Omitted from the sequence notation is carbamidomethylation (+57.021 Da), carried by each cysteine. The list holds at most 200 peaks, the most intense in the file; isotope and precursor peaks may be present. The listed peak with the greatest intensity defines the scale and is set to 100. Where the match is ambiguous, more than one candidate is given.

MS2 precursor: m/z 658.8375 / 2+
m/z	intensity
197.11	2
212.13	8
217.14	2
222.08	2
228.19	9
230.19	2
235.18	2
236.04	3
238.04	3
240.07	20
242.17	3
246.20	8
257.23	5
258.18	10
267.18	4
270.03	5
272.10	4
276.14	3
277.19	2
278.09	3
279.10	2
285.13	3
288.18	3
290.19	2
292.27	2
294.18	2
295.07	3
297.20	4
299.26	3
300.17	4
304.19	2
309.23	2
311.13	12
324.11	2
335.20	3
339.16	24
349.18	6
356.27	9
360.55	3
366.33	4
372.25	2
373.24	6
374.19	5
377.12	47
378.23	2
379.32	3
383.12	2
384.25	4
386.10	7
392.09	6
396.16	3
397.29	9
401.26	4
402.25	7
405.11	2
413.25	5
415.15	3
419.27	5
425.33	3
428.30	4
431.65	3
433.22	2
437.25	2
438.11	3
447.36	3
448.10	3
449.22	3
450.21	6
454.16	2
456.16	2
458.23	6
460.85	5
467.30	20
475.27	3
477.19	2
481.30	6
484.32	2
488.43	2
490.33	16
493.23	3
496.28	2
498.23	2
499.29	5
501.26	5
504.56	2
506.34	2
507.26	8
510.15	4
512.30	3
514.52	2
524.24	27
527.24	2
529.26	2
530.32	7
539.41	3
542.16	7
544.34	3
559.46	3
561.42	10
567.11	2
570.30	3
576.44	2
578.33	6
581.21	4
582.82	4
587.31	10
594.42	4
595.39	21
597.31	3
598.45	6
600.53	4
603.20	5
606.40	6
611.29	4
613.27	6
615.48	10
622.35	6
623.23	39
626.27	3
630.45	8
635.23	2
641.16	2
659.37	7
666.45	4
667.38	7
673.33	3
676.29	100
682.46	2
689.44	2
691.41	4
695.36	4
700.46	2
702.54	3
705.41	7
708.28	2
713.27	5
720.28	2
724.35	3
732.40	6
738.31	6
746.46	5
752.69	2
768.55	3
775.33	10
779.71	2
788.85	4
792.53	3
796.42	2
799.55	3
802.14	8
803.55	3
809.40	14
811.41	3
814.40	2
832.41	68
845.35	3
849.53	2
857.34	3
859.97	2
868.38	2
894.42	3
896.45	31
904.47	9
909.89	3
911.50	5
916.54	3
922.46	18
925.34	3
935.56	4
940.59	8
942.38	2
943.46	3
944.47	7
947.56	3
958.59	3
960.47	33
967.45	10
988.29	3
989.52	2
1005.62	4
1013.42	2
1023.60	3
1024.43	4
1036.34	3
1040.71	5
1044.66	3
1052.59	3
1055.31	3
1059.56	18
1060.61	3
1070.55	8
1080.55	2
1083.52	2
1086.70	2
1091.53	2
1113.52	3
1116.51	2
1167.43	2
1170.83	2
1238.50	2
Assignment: EQVQGVDAIMAR
Reliability: near certain
Monoisotopic mass: 1315.6554 Da
Error: +3.8 ppm
Matched intensity: 42%
Cleavages seen: 9 of 11
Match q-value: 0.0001
Organism: Leishmania donovani
Order not fixed by the main ion series: E1-Q2, A11-R12
Identified fragments: y2 246.20, y3 377.12, y4 490.33, y5 561.42, y6 676.29, y7 775.33, y8 832.41, y9 960.47, y10 1059.56, b2 258.18, b5 542.16, b9 940.59, y2-H2O 228.19, b2-H2O 240.07, b3-H2O 339.16, b4-H2O 467.30, b5-H2O 524.24, b6-H2O 623.23, b8-H2O 809.40, b9-H2O 922.46, y3 13C 378.23, y10 13C 1060.61

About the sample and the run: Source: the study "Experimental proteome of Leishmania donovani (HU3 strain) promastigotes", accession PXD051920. Sample: Leishmania donovani. Conditions of this sample: strain: HU3; material: promastigote cells; time: mid-logarithmic growth phase; medium: RPMI with 10% fetal bovine serum and hemin. enzyme=trypsin. Run on LTQ Orbitrap Velos. Low-resolution MS/MS; allow 0.5 m/z on fragment masses.